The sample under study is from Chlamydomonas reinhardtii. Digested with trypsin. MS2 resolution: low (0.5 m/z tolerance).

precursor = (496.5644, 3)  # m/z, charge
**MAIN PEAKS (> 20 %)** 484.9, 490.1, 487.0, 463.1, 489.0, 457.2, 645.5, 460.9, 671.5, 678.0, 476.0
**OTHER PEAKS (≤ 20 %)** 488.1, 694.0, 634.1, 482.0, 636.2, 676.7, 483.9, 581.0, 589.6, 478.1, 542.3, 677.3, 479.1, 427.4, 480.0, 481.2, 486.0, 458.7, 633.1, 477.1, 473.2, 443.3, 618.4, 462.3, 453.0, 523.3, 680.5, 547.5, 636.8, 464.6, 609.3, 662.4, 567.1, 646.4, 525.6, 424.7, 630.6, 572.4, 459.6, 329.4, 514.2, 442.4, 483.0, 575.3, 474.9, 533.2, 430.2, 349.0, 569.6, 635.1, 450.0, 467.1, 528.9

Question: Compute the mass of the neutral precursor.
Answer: Take the m/z, subtract 1.00728, multiply what remains by 3, and you get 1486.671 Da.

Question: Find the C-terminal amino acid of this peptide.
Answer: It is lysine (K).

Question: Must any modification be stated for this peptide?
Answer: None.

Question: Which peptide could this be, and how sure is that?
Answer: TPEDEFGHADGGKK (confidence 95%)

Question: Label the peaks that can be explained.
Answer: 457.2 [b8^2+] | 458.7 [y9^2+] | 463.1 [y13^3+] | 575.3 [y6] | 581.0 [y11^2+] | 645.5 [y12^2+] | 671.5 [b13^2+] | 694.0 [y13^2+]

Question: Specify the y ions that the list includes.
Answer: y6, y9, y11, y12 and y13.

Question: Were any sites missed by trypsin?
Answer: Yes, 1: after K13.